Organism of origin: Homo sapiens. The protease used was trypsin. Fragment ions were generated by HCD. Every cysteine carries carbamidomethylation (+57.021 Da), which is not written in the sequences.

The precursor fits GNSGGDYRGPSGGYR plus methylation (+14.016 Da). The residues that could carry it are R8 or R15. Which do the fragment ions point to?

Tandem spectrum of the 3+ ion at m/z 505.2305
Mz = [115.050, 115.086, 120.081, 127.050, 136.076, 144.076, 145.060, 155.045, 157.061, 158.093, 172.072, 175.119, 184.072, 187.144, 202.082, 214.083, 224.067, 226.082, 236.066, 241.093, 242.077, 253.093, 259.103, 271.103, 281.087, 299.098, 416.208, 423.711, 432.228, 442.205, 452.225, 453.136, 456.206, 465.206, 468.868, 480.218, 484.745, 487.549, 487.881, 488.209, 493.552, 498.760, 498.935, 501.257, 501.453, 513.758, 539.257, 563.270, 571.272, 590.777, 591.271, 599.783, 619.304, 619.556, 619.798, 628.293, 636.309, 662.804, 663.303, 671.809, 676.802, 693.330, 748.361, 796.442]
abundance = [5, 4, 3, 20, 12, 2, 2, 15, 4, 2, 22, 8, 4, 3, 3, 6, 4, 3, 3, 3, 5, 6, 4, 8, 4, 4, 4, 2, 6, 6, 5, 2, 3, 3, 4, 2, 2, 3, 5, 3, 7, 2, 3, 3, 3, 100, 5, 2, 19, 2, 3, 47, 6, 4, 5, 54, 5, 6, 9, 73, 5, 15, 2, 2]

The position is R8, as in GNSGGDYR[Methyl]GPSGGYR. Compatible with y1 at 175.119, y5 at 539.257 and y7 at 693.330: R8. Not compatible: R15.

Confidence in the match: 99%
Assigned peaks: 175.12: y1 +R, 452.23: y4 +GGY, 539.26: y5 +S, 636.31: y6 +P, 693.33: y7 +G, 432.23: y8²⁺ +R[Methyl], 513.76: y9²⁺ +Y, 571.27: y10²⁺ +D, 599.78: y11²⁺ +G, 628.29: y12²⁺ +G, 671.81: y13²⁺ +S, 172.07: b2 +GN, 259.10: b3 +S, 158.09: y1-NH3, 423.71: y8-NH3²⁺, 590.78: y11-H2O²⁺, 591.27: y11-NH3²⁺, 662.80: y13-H2O²⁺, 155.05: b2-NH3, 241.09: b3-H2O, 242.08: b3-NH3, 299.10: b4-NH3, 144.08: a2, 115.05: GG internal, 127.05: SG-H2O internal, 145.06: SG internal, 184.07: NS-H2O internal, 202.08: NS internal, 136.08: Imm-Y, 663.30: y13-H2O²⁺ iso1